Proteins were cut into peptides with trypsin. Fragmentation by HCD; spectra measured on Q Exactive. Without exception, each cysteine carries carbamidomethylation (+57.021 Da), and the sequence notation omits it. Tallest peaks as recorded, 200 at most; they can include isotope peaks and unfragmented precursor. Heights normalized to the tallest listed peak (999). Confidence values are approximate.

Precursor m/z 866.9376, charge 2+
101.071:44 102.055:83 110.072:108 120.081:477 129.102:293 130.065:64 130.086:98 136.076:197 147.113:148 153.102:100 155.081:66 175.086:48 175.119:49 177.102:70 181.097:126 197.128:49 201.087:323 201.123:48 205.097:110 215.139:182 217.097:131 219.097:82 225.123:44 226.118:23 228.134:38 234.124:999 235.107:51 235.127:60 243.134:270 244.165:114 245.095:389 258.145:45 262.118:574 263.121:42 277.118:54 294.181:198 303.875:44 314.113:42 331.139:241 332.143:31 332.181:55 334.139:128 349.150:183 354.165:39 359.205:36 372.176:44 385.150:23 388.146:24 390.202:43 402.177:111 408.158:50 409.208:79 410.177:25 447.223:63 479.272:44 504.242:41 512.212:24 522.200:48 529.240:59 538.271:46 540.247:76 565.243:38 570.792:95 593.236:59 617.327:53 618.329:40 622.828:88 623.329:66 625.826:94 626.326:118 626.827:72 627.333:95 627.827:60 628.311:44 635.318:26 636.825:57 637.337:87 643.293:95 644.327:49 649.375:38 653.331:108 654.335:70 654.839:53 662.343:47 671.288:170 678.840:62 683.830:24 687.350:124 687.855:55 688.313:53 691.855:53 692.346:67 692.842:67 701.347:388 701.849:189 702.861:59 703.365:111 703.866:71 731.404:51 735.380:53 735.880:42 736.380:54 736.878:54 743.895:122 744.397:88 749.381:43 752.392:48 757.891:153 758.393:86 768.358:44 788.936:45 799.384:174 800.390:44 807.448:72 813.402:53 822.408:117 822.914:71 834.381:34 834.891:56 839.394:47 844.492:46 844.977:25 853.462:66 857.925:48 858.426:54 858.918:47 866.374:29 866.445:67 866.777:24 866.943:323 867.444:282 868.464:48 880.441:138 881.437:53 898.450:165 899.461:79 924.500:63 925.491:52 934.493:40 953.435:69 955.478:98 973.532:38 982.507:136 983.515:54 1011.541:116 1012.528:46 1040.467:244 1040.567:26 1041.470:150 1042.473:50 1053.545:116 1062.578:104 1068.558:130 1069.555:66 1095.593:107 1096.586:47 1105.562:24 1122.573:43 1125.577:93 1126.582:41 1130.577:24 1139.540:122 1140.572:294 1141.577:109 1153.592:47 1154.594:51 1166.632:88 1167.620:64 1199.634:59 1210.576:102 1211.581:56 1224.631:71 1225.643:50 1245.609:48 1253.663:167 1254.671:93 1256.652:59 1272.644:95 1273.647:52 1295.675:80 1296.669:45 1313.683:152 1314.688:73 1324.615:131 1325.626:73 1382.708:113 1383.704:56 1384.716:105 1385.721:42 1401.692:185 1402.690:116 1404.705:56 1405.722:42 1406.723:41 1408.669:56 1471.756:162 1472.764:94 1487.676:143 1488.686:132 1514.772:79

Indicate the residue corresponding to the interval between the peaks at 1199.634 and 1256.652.
Observed difference: 57.018. Matching residue: glycine (G). Residue mass: 57.021.

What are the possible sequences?
NFSAGGHKVGLGFELEA
P(correct): 0.99

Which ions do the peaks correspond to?
219.097 y2, 332.181 y3, 934.493 y9, 1062.578 y10, 1199.634 y11, 1256.652 y12, 1313.683 y13, 1384.716 y14, 1471.756 y15, 736.380 y15^2, 262.118 b2, 349.150 b3, 671.288 b7, 799.384 b8, 898.450 b9, 955.478 b10, 1068.558 b11, 1125.577 b12, 1272.644 b13, 636.825 b13^2, 1401.692 b14, 701.347 b14^2, 1514.772 b15, 757.891 b15^2, 822.408 b16^2, 201.087 y2-H2O, 1295.675 y13-H2O, 245.095 b2-NH3, 331.139 b3-H2O, 402.177 b4-H2O, 880.441 b9-H2O, 628.311 b13-NH3^2, 692.346 b14-H2O^2, 692.842 b14-NH3^2, 749.381 b15-NH3^2, 813.402 b16-H2O^2, 234.124 a2, 643.293 a7, 1040.567 a11, 857.925 precursor-H2O^2, 177.102 int. GF-CO, 205.097 int. GF, 215.139 int. EL-CO, 217.097 int. FS-H2O, 225.123 int. EL-H2O, 228.134 int. GLG, 235.107 int. FS, 243.134 int. EL, 277.118 int. FE, 334.139 int. GFE, 354.165 int. ELE-H2O, 372.176 int. ELE, 390.202 int. FEL, 447.223 int. LGFE, 102.055 immonium E, 110.072 immonium H, 120.081 immonium F, 235.127 a2 iso1, 263.121 b2 iso1, 332.143 b3-H2O iso1, 701.849 b14^2 iso1, 736.878 y15^2 iso1, 758.393 b15^2 iso1, 800.390 b8 iso1, 822.914 b16^2 iso1, 858.426 precursor-H2O^2 iso1, 881.437 b9-H2O iso1, 899.461 b9 iso1, 1069.555 b11 iso1, 1126.582 b12 iso1, 1273.647 b13 iso1, 1296.669 y13-H2O iso1, 1314.688 y13 iso1, 1385.721 y14 iso1, 1402.690 b14 iso1, 1472.764 y15 iso1

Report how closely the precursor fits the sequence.
Calculated m/z: 866.9363; error: +1.5 ppm.

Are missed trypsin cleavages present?
Missed cleavage count: 1; located after K8.

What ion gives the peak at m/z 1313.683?
The peak at m/z 1313.683 is y13: the last 13 residues (GGHKVGLGFELEA), charge 1+.